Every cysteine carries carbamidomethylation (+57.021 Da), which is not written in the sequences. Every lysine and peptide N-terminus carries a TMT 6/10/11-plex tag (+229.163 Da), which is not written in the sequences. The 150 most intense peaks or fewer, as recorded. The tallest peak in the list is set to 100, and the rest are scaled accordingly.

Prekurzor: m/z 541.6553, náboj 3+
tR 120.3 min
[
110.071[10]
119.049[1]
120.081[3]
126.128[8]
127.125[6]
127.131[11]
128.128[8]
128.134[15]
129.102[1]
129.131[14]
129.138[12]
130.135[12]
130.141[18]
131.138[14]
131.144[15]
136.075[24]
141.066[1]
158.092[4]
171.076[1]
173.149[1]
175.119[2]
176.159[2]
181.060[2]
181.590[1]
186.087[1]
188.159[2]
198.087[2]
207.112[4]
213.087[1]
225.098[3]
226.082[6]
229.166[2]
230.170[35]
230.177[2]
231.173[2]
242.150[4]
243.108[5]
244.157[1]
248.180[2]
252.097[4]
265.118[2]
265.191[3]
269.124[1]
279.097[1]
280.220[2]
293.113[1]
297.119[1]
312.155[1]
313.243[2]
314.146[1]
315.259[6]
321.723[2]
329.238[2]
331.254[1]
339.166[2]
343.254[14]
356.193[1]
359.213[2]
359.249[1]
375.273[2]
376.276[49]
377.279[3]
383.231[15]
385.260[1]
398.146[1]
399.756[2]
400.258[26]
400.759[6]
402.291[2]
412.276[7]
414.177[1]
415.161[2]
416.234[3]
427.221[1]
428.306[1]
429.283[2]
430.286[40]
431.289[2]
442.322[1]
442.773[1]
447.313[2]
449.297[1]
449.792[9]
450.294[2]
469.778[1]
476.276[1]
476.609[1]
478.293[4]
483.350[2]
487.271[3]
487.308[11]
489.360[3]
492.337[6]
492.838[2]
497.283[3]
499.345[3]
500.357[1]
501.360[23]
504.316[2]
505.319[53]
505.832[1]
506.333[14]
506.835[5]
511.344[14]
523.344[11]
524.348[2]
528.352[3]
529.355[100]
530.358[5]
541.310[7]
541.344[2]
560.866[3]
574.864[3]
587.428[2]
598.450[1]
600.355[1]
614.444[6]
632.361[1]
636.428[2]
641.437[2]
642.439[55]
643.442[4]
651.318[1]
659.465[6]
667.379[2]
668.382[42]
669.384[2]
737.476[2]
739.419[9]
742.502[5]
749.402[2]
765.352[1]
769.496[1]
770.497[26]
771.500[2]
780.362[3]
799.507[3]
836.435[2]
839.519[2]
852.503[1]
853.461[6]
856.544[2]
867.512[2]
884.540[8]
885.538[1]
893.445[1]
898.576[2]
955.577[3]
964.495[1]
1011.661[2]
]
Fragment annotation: y1 376.276, y2 505.319, y3 668.382, y4 739.419, y5 853.461, b1 343.254, b2 430.286, b3 529.355, b4 642.439, b5 770.497, b6 884.540, b7 955.577, y1-17 359.249, y2-18 487.308, y2-18(2+) 244.157, y5-17 836.435, y6-17 964.495, b2-18 412.276, b3-18 511.344, b6-17 867.512, a1 315.259, a2 402.291, a3 501.360, a4 614.444, a5 742.502, a6 856.544, NA-28 internal 158.092, NA internal 186.087, LQ internal 242.150, QN internal 243.108, YE-28 internal 265.118, YE internal 293.113, QNA internal 314.146, LQN internal 356.193, immonium Y 136.075, cleaved tag 230.170, tag reporter 126.128, tag reporter 127.125, tag reporter 127.131, tag reporter 128.128, tag reporter 128.134, tag reporter 129.131, tag reporter 129.138, tag reporter 130.135, tag reporter 130.141, tag reporter 131.138, tag reporter 131.144, cleaved tag isotope 231.173, y1 isotope 377.279, b2 isotope 431.289, b3 isotope 530.358, b4 isotope 643.442, y3 isotope 669.384, b5 isotope 771.500, b6 isotope 885.538
Best candidate: ISVLQNAYEK
Assignment confidence: confident, 99%
Lower-ranked matches: none
Modifications: only the fixed ones
Molecular formula: C68[13C]8H125N15[15N]2O21
Intensity explained: 72%
Cleavages seen: 9 of 9
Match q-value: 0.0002
Measured neutral mass: 1621.944 Da
Residues whose order the peaks leave open: none
Likely co-fragmented peptide: KPDVLHYDTIFK, charge 4, m/z 541.58; its peaks: y2 523.344, y3 636.428, y4 737.476, b3 799.507, y5 852.503, b4 898.576, b5 1011.661

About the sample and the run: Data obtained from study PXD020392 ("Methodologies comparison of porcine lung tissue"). The sample originates from Sus scrofa domesticus. Conditions of this sample: material: lung tissue; tmt mix: control and hydrogen sulfide inhalation lung samples; fraction: fraction 4. Proteolysis was carried out with trypsin. Note that the data were acquired on Orbitrap Fusion Lumos with HCD fragmentation.